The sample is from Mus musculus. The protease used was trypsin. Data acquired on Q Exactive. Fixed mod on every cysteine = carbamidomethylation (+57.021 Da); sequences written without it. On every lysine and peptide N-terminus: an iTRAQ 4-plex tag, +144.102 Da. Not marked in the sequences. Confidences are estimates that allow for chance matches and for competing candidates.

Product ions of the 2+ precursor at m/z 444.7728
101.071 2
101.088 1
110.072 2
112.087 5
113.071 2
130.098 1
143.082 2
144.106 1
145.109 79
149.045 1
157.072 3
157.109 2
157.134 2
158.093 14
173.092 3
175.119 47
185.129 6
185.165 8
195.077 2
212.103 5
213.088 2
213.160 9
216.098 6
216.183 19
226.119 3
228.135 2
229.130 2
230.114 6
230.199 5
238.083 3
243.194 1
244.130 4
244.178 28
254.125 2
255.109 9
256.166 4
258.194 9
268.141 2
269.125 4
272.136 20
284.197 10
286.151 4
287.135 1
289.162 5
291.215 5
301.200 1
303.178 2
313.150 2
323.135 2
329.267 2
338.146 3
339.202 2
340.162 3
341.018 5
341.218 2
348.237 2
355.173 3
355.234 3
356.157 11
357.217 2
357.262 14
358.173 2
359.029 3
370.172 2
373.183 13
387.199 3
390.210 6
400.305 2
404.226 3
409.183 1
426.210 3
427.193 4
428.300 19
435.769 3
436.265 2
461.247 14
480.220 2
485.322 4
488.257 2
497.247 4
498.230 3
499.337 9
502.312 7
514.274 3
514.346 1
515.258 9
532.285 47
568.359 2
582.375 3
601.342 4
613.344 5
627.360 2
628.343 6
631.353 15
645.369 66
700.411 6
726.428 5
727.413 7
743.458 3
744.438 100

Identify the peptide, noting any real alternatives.
- VIAATNR (95%)
- VLAATNR (5%)
Mass alone cannot separate the I and L versions.

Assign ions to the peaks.
112.087 -> immonium R-NH3; 143.082 -> internal AA; 145.109 -> tag ion; 157.109 -> y1-H2O; 157.134 -> internal IA-CO; 158.093 -> y1-NH3; 173.092 -> internal AT; 175.119 -> y1; 185.129 -> internal IA; 216.098 -> internal TN; 216.183 -> a1; 226.119 -> internal AAT-H2O; 244.130 -> internal AAT; 244.178 -> b1; 256.166 -> internal IAA; 269.125 -> internal ATN-H2O; 272.136 -> y2-NH3; 287.135 -> internal ATN; 289.162 -> y2; 329.267 -> a2; 357.262 -> b2; 358.173 -> internal AATN; 373.183 -> y3-NH3; 390.210 -> y3; 400.305 -> a3; 428.300 -> b3; 435.769 -> precursor-H2O 2+; 461.247 -> y4; 499.337 -> b4; 514.274 -> y5-H2O; 515.258 -> y5-NH3; 532.285 -> y5; 582.375 -> b5-H2O; 627.360 -> y6-H2O; 628.343 -> y6-NH3; 645.369 -> y6

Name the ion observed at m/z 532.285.
The m/z 532.285 peak is y5, meaning the last 5 residues (AATNR), charge 1+.